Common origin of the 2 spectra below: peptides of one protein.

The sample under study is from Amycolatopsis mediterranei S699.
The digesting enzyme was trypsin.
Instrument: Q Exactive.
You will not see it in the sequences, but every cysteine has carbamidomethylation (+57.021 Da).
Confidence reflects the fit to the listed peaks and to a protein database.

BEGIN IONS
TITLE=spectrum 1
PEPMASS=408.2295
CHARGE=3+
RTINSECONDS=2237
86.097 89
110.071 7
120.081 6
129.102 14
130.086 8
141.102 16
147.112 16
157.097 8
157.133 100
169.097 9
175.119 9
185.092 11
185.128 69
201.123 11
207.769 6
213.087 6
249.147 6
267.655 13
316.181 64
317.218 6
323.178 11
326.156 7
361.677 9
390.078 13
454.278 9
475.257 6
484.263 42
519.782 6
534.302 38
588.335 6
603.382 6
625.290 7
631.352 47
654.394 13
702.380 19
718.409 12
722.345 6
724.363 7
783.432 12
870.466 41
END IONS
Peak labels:
ion	m/z
y1 +K	147.112
y3 +AV	317.218
y4 +H	454.278
y6 +SI	654.394
y7 +E	783.432
y8 +S	870.466
y9(2+) +P	484.263
y9(3+)	323.178
y10(2+) +A	519.782
b2 +AL	185.128
y1-H2O	129.102
y1-NH3	130.086
y9-H2O(2+)	475.257
a2	157.133
internal AP-CO	141.102
internal PS-CO	157.097
internal AP	169.097
internal PS	185.092
internal SI	201.123
Imm-L/I	86.097
Imm-H	110.071
Peptide matches: {"ALAPSESIHAVK": "99%"}

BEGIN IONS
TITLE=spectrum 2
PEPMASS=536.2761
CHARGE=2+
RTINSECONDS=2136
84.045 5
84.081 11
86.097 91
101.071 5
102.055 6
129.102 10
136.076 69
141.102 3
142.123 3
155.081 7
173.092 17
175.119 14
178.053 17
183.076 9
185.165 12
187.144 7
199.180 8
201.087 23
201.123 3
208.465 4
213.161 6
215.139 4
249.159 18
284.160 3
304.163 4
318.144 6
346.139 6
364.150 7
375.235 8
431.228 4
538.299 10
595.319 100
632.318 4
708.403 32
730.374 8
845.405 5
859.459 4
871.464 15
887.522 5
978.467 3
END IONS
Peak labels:
ion	m/z
y1 +R	175.119
y3 +TV	375.235
y4 +Y	538.299
y5 +G	595.319
y6 +I	708.403
y7 +Y	871.464
b2 +EA	201.087
b3 +Y	364.150
b2-H2O	183.076
b3-H2O	346.139
a1	102.055
a2	173.092
internal TV	201.123
Imm-E-H2O	84.045
Imm-L/I	86.097
Imm-Y	136.076
Peptide matches: {"EAYIGYTVR": "99%"}

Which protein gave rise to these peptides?
Phthiocerol/phthiodiolone dimycocerosyl transferase (RAM_03305, A0A9R0NR74).

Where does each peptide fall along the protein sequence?
ALAPSESIHAVK (9-20), EAYIGYTVR (21-29).

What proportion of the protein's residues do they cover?
Residues covered: 21; residues in the protein: 403; coverage: 5%.